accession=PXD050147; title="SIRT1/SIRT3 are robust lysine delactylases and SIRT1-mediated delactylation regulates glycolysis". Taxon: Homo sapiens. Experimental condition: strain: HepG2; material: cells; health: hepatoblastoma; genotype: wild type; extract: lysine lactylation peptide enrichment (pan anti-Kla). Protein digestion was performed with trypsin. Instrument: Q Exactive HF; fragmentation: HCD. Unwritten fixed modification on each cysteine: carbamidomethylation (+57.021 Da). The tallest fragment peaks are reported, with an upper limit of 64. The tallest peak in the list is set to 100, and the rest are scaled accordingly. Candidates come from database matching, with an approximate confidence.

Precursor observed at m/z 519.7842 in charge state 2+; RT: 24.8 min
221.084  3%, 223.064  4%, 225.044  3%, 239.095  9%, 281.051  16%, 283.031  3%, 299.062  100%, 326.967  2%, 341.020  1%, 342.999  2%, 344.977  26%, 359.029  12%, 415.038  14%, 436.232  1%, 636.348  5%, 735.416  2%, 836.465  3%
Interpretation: TTTVK(+72.02)FNR, probability 40%; else something else, probability 60%
Observed mass: 1037.554 Da
Fragment ions:
221.084  3% ?, 223.064  4% ?, 225.044  3% ?, 239.095  9% ?, 281.051  16% ?, 283.031  3% ?, 299.062  100% ?, 326.967  2% ?, 341.020  1% ?, 342.999  2% ?, 344.977  26% ?, 359.029  12% ?, 415.038  14% ?, 436.232  1% y3, 636.348  5% y4, 735.416  2% y5, 836.465  3% y6